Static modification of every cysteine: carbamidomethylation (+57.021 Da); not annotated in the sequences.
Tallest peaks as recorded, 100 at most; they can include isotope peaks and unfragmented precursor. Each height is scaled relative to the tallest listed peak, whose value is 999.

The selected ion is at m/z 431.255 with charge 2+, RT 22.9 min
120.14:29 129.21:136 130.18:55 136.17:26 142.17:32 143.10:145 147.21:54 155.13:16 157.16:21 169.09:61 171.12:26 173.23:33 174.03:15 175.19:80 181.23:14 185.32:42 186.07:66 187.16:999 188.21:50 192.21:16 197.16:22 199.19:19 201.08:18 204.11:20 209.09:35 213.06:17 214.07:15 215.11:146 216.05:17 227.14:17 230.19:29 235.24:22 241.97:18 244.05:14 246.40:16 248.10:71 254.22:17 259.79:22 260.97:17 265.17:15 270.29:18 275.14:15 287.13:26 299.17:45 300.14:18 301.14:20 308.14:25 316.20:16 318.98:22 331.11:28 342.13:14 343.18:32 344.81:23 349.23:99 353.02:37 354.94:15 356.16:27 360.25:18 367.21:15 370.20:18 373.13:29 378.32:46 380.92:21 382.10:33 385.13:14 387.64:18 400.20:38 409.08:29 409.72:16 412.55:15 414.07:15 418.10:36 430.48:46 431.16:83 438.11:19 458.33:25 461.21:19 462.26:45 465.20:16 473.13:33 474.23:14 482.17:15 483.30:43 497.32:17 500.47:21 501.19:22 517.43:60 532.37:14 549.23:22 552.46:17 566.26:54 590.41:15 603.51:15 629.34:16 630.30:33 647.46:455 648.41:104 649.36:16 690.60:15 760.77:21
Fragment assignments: 129.21 y1-H2O+; 147.21 y1+; 187.16 a2+; 197.16 b2-H2O+; 215.11 b2+; 248.10 y2+; 349.23 y3+; 382.10 b4-H2O+; 400.20 b4+; 462.26 y4+; 630.30 y6-NH3+; 647.46 y6+; 648.41 y6+ M+1
Proposed peptide: TLGQITTK
Estimated probability: 99%
Calculated monoisotopic mass: 860.4967 Da | Intensity explained: 49% | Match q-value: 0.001 | Species: Methylorubrum extorquens | Residues whose order the peaks leave open: T1-L2, G3-Q4

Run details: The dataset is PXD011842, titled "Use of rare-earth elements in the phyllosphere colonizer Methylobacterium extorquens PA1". The sample material stems from Methylorubrum extorquens PA1. Conditions of this sample: strain: PA1; material: bacterial cells. Digestion was done with trypsin. The measurements used Orbitrap Fusion as the mass spectrometer and HCD for fragmentation. Fragment masses are of low resolution, good to about 0.5 m/z.